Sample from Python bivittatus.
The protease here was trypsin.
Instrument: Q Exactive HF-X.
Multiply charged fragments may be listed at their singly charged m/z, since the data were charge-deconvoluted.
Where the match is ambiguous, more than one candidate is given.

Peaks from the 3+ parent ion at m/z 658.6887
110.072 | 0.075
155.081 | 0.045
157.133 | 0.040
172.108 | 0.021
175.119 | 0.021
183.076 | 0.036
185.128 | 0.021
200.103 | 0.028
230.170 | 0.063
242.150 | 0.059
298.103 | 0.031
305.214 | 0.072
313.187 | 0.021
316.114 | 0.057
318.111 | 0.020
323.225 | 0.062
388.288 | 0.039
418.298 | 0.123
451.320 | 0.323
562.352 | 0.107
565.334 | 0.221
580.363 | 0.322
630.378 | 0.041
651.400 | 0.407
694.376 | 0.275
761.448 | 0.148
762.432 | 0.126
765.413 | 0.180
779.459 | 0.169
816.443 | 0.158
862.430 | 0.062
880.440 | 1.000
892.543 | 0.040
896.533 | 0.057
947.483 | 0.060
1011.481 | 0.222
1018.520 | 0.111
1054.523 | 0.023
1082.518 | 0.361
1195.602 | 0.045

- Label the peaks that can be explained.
  451.320 is y1, 580.363 is y2, 651.400 is y3, 779.459 is y4, 892.543 is y5, 418.298 is b1, 565.334 is b2, 694.376 is b3, 765.413 is b4, 880.440 is b5, 1011.481 is b6, 1082.518 is b7, 1195.602 is b8, 562.352 is y2-18, 761.448 is y4-18, 762.432 is y4-17, 630.378 is b3-64, 816.443 is b5-64, 862.430 is b5-18, 947.483 is b6-64, 1018.520 is b7-64, 1054.523 is a7, 157.133 is int(AI-28), 172.108 is int(QA-28), 185.128 is int(AI), 200.103 is int(QA), 242.150 is int(IQ), 298.103 is int(EAD-18), 313.187 is int(AIQ), 316.114 is int(EAD), 318.111 is int(ADM), 305.214 is whole tag

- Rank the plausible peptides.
  (tmtpro)-LM(ox)EADMAIQAEK(tmtpro)
Confidence: very high, 99%

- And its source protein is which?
  Spectrin beta chain, erythrocytic-like (LOC103067093, A0A9F2WA83), residues 293 to 304.

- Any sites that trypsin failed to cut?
  The peptide contains none.